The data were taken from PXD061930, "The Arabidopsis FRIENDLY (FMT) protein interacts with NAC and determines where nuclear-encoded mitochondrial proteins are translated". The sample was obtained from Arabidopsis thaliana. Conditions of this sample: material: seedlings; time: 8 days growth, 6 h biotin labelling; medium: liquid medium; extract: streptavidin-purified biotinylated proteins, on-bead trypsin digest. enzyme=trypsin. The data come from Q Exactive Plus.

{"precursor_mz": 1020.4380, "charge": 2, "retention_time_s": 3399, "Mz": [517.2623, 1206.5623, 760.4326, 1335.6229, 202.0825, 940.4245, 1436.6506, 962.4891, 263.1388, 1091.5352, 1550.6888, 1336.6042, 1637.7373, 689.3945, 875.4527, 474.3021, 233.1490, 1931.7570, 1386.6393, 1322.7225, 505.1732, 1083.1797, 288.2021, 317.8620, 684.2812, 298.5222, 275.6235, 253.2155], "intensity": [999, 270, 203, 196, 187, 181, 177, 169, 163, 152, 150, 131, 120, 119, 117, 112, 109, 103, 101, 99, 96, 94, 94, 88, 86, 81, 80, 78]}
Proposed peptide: NSSNSNTEDESDANTSVLR
Estimated confidence: secure
Calculated mass: 2038.8675 Da; Bonds covered: 12 of 18; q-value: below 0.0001; Neutral mass: 2038.861 Da; Residues whose order the peaks leave open: N1-S2, S3-N4, T7-E8, N14-T15, S16-V17, L18-R19
Peak annotations: 202.0825 is b2 | 288.2021 is y2 | 474.3021 is y4 | 689.3945 is y6 | 760.4326 is y7 | 875.4527 is y8 | 962.4891 is y9 | 1091.5352 is y10 | 1206.5623 is y11 | 1436.6506 is y13 | 1550.6888 is y14 | 1637.7373 is y15